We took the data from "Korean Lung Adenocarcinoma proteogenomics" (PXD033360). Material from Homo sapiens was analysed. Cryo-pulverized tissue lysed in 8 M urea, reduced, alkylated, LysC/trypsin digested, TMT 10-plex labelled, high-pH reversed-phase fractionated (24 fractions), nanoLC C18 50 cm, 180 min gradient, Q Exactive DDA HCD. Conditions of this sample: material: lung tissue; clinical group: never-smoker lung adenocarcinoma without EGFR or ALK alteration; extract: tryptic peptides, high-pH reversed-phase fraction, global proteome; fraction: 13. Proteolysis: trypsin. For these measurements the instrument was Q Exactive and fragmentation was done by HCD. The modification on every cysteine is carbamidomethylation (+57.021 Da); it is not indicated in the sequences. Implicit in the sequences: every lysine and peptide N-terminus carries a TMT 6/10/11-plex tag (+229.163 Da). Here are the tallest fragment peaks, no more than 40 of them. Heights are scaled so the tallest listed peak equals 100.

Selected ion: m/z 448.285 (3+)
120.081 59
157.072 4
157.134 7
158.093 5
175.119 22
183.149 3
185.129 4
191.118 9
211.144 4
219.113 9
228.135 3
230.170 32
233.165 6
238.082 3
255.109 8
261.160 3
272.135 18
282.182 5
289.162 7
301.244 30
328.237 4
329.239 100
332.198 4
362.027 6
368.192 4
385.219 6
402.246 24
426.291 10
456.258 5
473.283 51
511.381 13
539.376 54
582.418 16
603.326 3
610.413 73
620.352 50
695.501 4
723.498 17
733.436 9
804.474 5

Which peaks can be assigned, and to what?
175.12 → y1
289.16 → y2
402.25 → y3
473.28 → y4
620.35 → y5
733.44 → y6
804.47 → y7
329.24 → b1
426.29 → b2
539.38 → b3
610.41 → b4
723.50 → b5
158.09 → y1-17
272.14 → y2-17
385.22 → y3-17
456.26 → y4-17
603.33 → y5-17
301.24 → a1
511.38 → a3
582.42 → a4
695.50 → a5
157.13 → internal LA-28
183.15 → internal PL-28
185.13 → internal LA
191.12 → internal FA-28
211.14 → internal PL
219.11 → internal FA
228.14 → internal LN
233.17 → internal LF-28
261.16 → internal LF
282.18 → internal PLA
332.20 → internal ALF
120.08 → imm F
230.17 → tag ion

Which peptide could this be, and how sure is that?
VPLALFALNR (confidence 99%)

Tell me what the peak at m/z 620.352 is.
The peak at m/z 620.352 belongs to y5, i.e. the last 5 residues (FALNR), charge 1+.

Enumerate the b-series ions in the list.
b1, b2, b3, b4 and b5.